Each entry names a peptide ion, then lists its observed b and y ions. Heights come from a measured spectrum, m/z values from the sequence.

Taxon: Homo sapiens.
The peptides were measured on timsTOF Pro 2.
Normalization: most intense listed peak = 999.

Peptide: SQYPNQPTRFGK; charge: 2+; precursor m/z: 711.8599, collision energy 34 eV
[379.161] 584 = b3
[590.257] 298 = b5
[705.404] 921 = y6
[947.506] 999 = y8
[1044.558] 610 = y9

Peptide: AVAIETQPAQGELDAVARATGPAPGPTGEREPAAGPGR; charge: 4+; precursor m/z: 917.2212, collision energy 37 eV
[242.150] 539 = b3
[355.234] 118 = b4
[484.277] 833 = b5
[585.324] 539 = b6
[713.383] 999 = b7
[724.866] 685 = y15 2+
[1025.532] 215 = b21 2+
[1195.595] 500 = b12

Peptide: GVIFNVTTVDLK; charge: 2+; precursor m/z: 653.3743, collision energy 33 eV
[270.181] 799 = b3
[375.224] 589 = y3
[417.250] 536 = b4
[474.292] 725 = y4
[531.293] 494 = b5
[575.340] 221 = y5
[676.388] 999 = y6
[731.409] 704 = b7
[775.456] 715 = y7
[832.456] 515 = b8
[889.499] 579 = y8
[931.525] 873 = b9
[1036.567] 547 = y9
[1149.651] 347 = y10
[1159.636] 263 = b11

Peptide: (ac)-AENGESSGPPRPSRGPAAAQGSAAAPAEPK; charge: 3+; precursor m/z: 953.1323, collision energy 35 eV
[373.208] 632 = y3
[541.298] 597 = y5
[654.794] 999 = b13 2+
[774.290] 597 = b8
[841.441] 769 = y9
[1159.049] 482 = b25 2+
[1243.094] 735 = b27 2+
[1307.616] 574 = b28 2+
[1308.150] 299 = y28 2+
[1464.683] 448 = b14

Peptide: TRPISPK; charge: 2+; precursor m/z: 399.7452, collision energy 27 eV
[258.156] 98 = b2
[331.198] 250 = y3
[468.293] 152 = b4
[541.334] 155 = y5
[555.325] 999 = b5

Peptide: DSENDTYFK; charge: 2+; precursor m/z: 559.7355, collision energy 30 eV
[294.181] 430 = y2
[332.109] 727 = b3
[457.245] 500 = y3
[558.292] 359 = y4
[673.319] 500 = y5
[787.362] 999 = y6
[916.405] 579 = y7
[972.358] 280 = b8
[1003.437] 272 = y8

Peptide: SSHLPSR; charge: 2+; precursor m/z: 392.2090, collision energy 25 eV
[262.151] 491 = y2
[312.130] 246 = b3
[359.204] 709 = y3
[425.214] 270 = b4
[472.288] 999 = y4
[609.299] 282 = b6
[609.347] 314 = y5
[696.379] 230 = y6

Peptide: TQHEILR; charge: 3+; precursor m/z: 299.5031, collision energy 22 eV
[288.203] 287 = y2
[334.198] 297 = y5 2+
[367.172] 36 = b3
[398.227] 188 = y6 2+
[401.287] 373 = y3
[496.215] 195 = b4
[530.330] 999 = y4
[667.389] 379 = y5

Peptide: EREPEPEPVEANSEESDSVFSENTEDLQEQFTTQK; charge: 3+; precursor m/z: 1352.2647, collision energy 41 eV
[477.267] 886 = y4
[624.335] 451 = y5
[752.394] 999 = y6
[1063.505] 628 = b9
[1122.579] 354 = y9
[1294.549] 677 = b23 2+

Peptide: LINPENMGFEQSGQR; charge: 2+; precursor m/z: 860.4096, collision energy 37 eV
[341.218] 720 = b3
[447.231] 531 = y4
[567.314] 234 = b5
[575.290] 513 = y5
[681.357] 495 = b6
[704.332] 513 = y6
[812.397] 225 = b7
[851.401] 522 = y7
[869.419] 441 = b8
[908.422] 999 = y8
[1039.463] 450 = y9
[1153.505] 486 = y10
[1282.548] 90 = y11
[1379.601] 477 = y12
[1493.644] 252 = y13